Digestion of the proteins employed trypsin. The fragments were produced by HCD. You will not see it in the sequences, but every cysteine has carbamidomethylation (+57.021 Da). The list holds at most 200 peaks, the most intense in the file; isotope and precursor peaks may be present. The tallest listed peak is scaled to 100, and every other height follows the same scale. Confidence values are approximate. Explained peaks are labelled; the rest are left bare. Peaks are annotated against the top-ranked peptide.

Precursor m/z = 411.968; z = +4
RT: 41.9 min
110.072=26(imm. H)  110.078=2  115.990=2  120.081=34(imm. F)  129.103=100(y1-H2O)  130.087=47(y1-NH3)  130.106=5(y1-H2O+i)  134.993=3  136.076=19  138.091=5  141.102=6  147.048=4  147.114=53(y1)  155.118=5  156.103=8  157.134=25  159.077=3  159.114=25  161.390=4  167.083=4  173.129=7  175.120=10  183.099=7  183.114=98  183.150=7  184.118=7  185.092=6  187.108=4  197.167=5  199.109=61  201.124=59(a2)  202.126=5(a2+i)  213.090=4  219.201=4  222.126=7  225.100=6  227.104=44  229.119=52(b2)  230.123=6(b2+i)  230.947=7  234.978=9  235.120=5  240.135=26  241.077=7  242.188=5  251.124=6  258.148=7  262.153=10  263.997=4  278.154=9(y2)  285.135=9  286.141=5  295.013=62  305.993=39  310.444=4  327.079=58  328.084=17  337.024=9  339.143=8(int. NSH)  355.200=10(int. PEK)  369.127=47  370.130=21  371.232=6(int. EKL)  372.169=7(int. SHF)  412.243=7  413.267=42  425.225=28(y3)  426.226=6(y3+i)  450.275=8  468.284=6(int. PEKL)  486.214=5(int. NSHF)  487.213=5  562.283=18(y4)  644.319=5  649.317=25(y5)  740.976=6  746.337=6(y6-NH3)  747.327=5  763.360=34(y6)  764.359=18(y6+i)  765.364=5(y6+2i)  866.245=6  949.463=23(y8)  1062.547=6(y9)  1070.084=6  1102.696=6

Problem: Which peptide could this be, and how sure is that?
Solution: IDPEKLSVNSHFMK
Certainty: very high, 99%

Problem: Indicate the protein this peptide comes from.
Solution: Acyl carrier protein, mitochondrial (NDUFAB1, O14561), residues 93 to 106.